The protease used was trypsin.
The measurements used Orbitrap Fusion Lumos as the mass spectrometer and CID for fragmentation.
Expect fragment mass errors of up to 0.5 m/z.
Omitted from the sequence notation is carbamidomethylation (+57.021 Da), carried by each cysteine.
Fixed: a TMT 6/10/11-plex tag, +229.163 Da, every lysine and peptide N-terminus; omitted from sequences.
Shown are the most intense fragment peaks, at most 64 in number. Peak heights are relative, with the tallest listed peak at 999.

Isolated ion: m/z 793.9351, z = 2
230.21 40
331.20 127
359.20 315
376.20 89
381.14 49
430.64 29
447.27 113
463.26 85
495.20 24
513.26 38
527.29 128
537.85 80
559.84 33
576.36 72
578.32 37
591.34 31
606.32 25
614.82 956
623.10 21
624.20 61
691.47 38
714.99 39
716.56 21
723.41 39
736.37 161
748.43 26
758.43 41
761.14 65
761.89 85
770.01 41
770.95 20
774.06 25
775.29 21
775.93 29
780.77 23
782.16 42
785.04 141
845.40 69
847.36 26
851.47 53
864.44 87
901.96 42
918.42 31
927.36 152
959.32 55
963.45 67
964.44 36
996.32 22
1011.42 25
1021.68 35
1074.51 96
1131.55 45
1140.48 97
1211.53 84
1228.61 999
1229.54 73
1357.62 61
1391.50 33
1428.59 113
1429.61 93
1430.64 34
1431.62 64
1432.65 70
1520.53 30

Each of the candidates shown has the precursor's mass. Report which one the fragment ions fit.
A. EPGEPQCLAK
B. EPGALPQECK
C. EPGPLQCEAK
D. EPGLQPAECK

The answer is C. Looking at matched b and y ions, we get 11 for A, 9 for B, 17 for C and 11 for D.

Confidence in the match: confident
Fragment annotation: 376.20 = y1 | 447.27 = y2 | 576.36 = y3 | 736.37 = y4 | 864.44 = y5 | 1074.51 = y7 | 537.85 = y7++ | 1131.55 = y8 | 1228.61 = y9 | 614.82 = y9++ | 359.20 = b1 | 513.26 = b3 | 723.41 = b5 | 851.47 = b6 | 1011.42 = b7 | 1140.48 = b8 | 1211.53 = b9 | 847.36 = y5-NH3 | 495.20 = b3-H2O | 331.20 = a1 | 785.04 = precursor-H2O++ | 1229.54 = y9 iso1